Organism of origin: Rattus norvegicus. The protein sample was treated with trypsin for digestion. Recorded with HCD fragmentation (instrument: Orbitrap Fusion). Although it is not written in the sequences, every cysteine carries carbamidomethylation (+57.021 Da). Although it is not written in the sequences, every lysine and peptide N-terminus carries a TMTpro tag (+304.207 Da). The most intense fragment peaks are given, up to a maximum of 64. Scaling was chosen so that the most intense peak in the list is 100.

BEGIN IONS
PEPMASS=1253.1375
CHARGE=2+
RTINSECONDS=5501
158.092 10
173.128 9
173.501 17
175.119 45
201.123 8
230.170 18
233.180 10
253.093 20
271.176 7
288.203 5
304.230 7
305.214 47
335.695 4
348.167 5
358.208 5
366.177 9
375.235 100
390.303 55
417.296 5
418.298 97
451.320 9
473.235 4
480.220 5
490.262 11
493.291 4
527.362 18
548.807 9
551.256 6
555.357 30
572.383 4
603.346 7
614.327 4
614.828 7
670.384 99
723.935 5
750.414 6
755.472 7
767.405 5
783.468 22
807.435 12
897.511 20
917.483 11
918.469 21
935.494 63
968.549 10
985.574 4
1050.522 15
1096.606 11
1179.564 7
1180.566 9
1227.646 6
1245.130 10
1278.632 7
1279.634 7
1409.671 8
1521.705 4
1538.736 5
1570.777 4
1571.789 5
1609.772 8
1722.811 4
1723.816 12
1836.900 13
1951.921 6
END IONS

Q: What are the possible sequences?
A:
* LHDINAQMVEDQGFLDSLR 99%

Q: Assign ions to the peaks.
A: 175.119 = y1 +R, 288.203 = y2 +L, 375.235 = y3 +S, 490.262 = y4 +D, 603.346 = y5 +L, 750.414 = y6 +F, 807.435 = y7 +G, 935.494 = y8 +Q, 1050.522 = y9 +D, 1179.564 = y10 +E, 1278.632 = y11 +V, 1409.671 = y12 +M, 1722.811 = y15 +NAQ, 418.298 = b1 +L, 555.357 = b2 +H, 670.384 = b3 +D, 783.468 = b4 +I, 897.511 = b5 +N, 968.549 = b6 +A, 1096.606 = b7 +Q, 1227.646 = b8 +M, 1570.777 = b11 +VED, 158.092 = y1-NH3, 271.176 = y2-NH3, 358.208 = y3-NH3, 473.235 = y4-NH3, 917.483 = y8-H2O, 390.303 = a1, 527.362 = a2, 755.472 = a4, 173.128 = internal SL-CO, 201.123 = internal SL, 253.093 = internal HD, 366.177 = internal HDI, 480.220 = internal HDIN, 305.214 = tag ion, 1180.566 = y10 M+1, 1279.634 = y11 M+1, 1571.789 = b11 M+1

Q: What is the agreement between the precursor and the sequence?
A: The theoretical m/z is 1253.1400, which gives an error of -2.0 ppm.

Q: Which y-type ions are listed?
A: y1, y2, y3, y4, y5, y6, y7, y8, y9, y10, y11, y12 and y15.